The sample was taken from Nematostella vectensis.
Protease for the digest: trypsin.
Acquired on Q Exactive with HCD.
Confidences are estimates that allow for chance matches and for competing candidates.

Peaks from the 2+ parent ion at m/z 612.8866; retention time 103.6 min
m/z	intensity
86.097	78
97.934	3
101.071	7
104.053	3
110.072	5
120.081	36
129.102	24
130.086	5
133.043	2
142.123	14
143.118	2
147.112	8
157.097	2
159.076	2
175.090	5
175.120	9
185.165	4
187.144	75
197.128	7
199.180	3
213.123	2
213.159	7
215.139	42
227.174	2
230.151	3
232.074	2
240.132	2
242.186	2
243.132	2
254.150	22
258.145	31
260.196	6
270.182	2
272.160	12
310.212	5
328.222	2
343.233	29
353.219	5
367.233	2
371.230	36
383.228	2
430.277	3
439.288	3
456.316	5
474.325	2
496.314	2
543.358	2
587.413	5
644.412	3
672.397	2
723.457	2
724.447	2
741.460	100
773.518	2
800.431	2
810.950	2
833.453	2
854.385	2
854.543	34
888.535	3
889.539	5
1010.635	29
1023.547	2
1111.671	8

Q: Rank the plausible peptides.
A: LKTIDAVLVPR
Estimated confidence: very likely

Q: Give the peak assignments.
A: immonium L/I 86.10, y1 175.12, int. VL-CO 185.17, int. VP 197.13, int. VL 213.16, int. KT 230.15, b2 242.19, int. LVP 310.21, b3 343.23, b7^2 371.23, b4-NH3 439.29, b4 456.32, b7 741.46, b8 854.54, y10 1111.67
Likely interfering peptide: TIIKDNNFDSVITLIK (3+), giving y1 147.11, b2 215.14, y2 260.20, b3 328.22, y5 587.41, y7 773.52, y8 888.54